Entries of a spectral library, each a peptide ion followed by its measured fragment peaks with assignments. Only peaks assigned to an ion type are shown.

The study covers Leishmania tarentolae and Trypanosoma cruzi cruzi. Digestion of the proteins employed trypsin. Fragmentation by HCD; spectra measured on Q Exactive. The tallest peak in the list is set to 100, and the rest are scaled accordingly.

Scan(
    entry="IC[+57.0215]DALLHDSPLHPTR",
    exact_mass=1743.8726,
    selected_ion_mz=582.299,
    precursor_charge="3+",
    peakList=[(133.043, 14, "Imm-C(cam)"), (157.134, 17, "AL-CO internal"), (175.119, 30, "y_1"), (185.129, 5, "AL internal"), (187.071, 9, "DA internal"), (223.155, 4, "LH-CO internal"), (246.127, 18, "a_2"), (251.150, 11, "LH internal"), (253.093, 22, "HD internal"), (255.642, 6, "y_4++"), (274.122, 23, "b_2"), (276.064, 26, "C[+57.0215]D internal"), (300.155, 25, "DAL internal"), (340.125, 6, "HDS internal"), (347.102, 53, "C[+57.0215]DA internal"), (356.191, 7, "y_3-NH3"), (366.177, 5, "LHD internal"), (373.219, 100, "y_3"), (389.148, 14, "b_3"), (413.238, 6, "DALL internal"), (432.190, 8, "a_4"), (460.186, 32, "b_4"), (510.278, 30, "y_4"), (530.270, 25, "y_9++"), (545.274, 7, "a_5"), (573.270, 7, "b_5"), (586.812, 11, "y_10++"), (623.365, 6, "y_5"), (678.870, 10, "y_12++"), (720.415, 37, "y_6"), (736.384, 14, "y_13++"), (807.447, 53, "y_7"), (807.891, 5, "y_14-NH3++"), (816.402, 26, "y_14++"), (922.474, 51, "y_8"), (1059.532, 46, "y_9"), (1172.618, 14, "y_10"), (1235.610, 5, "b_11")]
)
Est. probability: 99%

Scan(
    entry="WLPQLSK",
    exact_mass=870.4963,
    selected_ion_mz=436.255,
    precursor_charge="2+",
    peakList=[(70.066, 30, "Imm-P"), (84.081, 11, "Imm-K-NH3"), (86.097, 19, "Imm-L/I"), (101.071, 5, "Imm-Q"), (129.102, 11, "y_1-H2O"), (130.086, 3, "y_1-NH3"), (147.113, 7, "y_1"), (159.092, 43, "Imm-W"), (198.126, 9, "PQ-CO internal"), (216.133, 2, "y_2-H2O"), (226.119, 36, "PQ internal"), (234.144, 9, "y_2"), (272.176, 100, "a_2"), (300.171, 10, "b_2"), (329.218, 3, "y_3-H2O"), (339.202, 25, "LPQ internal"), (347.229, 24, "y_3"), (426.233, 7, "PQLS internal"), (452.287, 3, "LPQL internal"), (458.259, 4, "y_4-NH3"), (475.288, 7, "y_4"), (554.332, 4, "y_5-H2O"), (572.340, 80, "y_5"), (685.424, 9, "y_6")]
)
Est. probability: 99%